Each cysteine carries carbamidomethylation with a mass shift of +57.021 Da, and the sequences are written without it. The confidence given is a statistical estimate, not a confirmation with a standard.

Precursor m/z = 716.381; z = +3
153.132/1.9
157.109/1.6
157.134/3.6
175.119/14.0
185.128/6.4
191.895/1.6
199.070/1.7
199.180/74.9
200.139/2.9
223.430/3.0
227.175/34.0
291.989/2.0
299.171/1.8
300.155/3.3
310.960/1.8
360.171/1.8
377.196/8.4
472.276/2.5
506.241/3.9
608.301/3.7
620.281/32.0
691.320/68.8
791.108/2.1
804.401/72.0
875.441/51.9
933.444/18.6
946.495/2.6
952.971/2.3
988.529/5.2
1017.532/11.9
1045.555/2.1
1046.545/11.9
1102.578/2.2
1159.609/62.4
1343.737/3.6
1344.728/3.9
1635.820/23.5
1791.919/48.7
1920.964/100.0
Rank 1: LLEGVYRDVNIALANEMAR
Conf.: 0.99
Mods: none | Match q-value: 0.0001 | Observed mass: 2146.121 Da
Peak identities: y_1 (175.119); y_3 (377.196); y_4 (506.241); y_5 (620.281); y_6 (691.320); y_7 (804.401); y_8 (875.441); y_9 (988.529); y_10 (1102.578); y_14 (1635.820); y_16 (1791.919); y_17 (1920.964); y_18(2+) (1017.532); b_2 (227.175); b_8 (946.495); b_9 (1045.555); b_10 (1159.609); b_12 (1343.737); y_1-18 (157.109); y_3-17 (360.171); a_2 (199.180); int(IA-28) (157.134); int(IA) (185.128); int(NIA) (299.171); int(LEG) (300.155)

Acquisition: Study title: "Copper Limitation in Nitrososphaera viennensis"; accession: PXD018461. Taxon: Nitrososphaera viennensis EN76. Recorded for this sample: strain: EN76; material: cells; treatment: copper limitation (TETA chelator); time: 13 days; extract: TRIzol protein extract. Digested with trypsin. The instrument in this experiment was Q Exactive Plus. Multiply charged fragments may be listed at their singly charged m/z, since the data were charge-deconvoluted.